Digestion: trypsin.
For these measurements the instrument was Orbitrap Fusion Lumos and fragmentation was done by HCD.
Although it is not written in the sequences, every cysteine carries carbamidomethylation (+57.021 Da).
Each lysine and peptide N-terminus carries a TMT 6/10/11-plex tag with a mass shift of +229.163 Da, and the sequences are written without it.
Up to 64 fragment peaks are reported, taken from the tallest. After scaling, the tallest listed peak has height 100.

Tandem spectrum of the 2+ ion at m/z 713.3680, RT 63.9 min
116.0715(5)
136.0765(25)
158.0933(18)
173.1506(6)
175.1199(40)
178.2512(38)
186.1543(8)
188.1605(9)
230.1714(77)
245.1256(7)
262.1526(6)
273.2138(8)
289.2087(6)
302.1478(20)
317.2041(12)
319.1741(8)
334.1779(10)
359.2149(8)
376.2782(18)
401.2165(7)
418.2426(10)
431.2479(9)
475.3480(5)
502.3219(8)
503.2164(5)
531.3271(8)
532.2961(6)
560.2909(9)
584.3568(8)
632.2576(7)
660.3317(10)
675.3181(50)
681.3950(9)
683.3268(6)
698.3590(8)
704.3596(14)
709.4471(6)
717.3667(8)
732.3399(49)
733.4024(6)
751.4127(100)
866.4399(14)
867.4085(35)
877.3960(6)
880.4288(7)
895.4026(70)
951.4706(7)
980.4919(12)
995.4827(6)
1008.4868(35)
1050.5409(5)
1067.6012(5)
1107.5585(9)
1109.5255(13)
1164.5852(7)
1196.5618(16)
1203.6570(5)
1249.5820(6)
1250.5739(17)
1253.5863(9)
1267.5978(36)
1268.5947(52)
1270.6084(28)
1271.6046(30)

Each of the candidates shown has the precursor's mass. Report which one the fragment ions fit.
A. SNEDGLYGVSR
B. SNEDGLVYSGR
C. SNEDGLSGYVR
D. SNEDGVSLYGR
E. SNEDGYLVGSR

Best fit: E

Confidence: 0.99
Peak assignments: 136.0765 -> immonium Y | 158.0933 -> y1-NH3 | 175.1199 -> y1 | 230.1714 -> intact tag | 245.1256 -> y2-NH3 | 262.1526 -> y2 | 289.2087 -> a1 | 302.1478 -> y3-NH3 | 317.2041 -> b1 | 319.1741 -> y3 | 334.1779 -> internal GYL | 401.2165 -> y4-NH3 | 418.2426 -> y4 | 431.2479 -> b2 | 531.3271 -> y5 | 532.2961 -> a3 | 560.2909 -> b3 | 675.3181 -> b4 | 704.3596 -> precursor-H2O 2+ | 732.3399 -> b5 | 733.4024 -> y7-H2O | 751.4127 -> y7 | 866.4399 -> y8 | 867.4085 -> a6 | 877.3960 -> b6-H2O | 895.4026 -> b6 | 980.4919 -> a7 | 995.4827 -> y9 | 1008.4868 -> b7 | 1107.5585 -> b8 | 1109.5255 -> y10 | 1164.5852 -> b9
Probably co-isolated: ETQEYAVK (2+, m/z 713.41): 376.2782 -> y1 | 475.3480 -> y2 | 709.4471 -> y4 | 717.3667 -> b4 | 880.4288 -> b5 | 951.4706 -> b6 | 1050.5409 -> b7 | 1067.6012 -> y7